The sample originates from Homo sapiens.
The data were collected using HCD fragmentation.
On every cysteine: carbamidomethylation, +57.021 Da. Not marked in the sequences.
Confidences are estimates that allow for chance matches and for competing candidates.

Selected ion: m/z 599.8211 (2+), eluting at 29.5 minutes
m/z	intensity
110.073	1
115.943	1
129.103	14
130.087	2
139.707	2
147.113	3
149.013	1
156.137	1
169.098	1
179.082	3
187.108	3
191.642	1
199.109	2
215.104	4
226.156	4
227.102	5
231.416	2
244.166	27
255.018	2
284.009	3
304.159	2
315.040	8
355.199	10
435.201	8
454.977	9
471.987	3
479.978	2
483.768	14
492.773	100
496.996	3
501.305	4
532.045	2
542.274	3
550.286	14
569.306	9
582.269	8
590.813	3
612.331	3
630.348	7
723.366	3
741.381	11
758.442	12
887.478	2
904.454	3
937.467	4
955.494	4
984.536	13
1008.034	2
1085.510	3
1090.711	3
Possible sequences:
1. VDPEKEKEPK | secure
Modified residues: none | Elemental formula: C52H87N13O19 | Protein's organism: Homo sapiens | Neutral mass: 1197.628 Da | Order not shown by the fragments: K7-E8
What each peak is:
110.073	1	none
115.943	1	none
129.103	14	y1-H2O
130.087	2	y1-NH3
139.707	2	none
147.113	3	y1
149.013	1	none
156.137	1	none
169.098	1	none
179.082	3	none
187.108	3	a2
191.642	1	none
199.109	2	internal PE-CO
215.104	4	b2
226.156	4	y2-H2O
227.102	5	internal PE
231.416	2	none
244.166	27	y2
255.018	2	none
284.009	3	none
304.159	2	none
315.040	8	none
355.199	10	y3-H2O
435.201	8	none
454.977	9	none
471.987	3	none
479.978	2	none
483.768	14	y8-H2O²⁺
492.773	100	y8²⁺
496.996	3	none
501.305	4	y4
532.045	2	none
542.274	3	none
550.286	14	y9²⁺
569.306	9	none
582.269	8	none
590.813	3	prec-H2O²⁺
612.331	3	y5-H2O
630.348	7	y5
723.366	3	none
741.381	11	internal PEKEKE
758.442	12	y6
887.478	2	y7
904.454	3	none
937.467	4	b8-H2O
955.494	4	none
984.536	13	y8
1008.034	2	none
1085.510	3	none
1090.711	3	none